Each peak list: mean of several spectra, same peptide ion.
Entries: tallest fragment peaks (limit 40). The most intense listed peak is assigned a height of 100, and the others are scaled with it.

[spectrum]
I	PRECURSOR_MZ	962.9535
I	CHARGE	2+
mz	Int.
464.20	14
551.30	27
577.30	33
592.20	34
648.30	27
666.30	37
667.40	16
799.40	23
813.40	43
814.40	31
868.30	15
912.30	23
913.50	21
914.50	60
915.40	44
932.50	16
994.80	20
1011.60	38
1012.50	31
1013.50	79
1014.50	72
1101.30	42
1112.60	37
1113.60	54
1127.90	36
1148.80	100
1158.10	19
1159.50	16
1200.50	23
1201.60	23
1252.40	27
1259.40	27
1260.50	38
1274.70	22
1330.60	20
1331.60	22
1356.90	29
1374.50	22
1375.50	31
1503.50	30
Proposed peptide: Q[Gln->pyro-Glu]PDGTIAFVVDFTGAEM[Oxidation]K, probability 0.90
Modified residues: cyclisation to pyroglutamate on Q1 and oxidation on M17
Chemical formula: C86H129N19O29S
Calculated monoisotopic mass: 1923.8924 Da
Intensity explained: 38%
Bond coverage: 7 of 17
Protein match: Glucans biosynthesis protein G (mdoG, P33136)
Position in protein: 420-437
Fragment annotation: 464.20 b5-18, 551.30 y5, 577.30 b6-18, 648.30 b7-18, 666.30 b7, 667.40 b7 13C, 799.40 y7, 813.40 b8, 914.50 y8, 915.40 y8 13C, 1011.60 b10, 1013.50 y9, 1112.60 y10, 1330.60 y12

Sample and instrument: This one is from Escherichia coli. Fragmentation type: CID. Fragment tolerance: 0.5 m/z.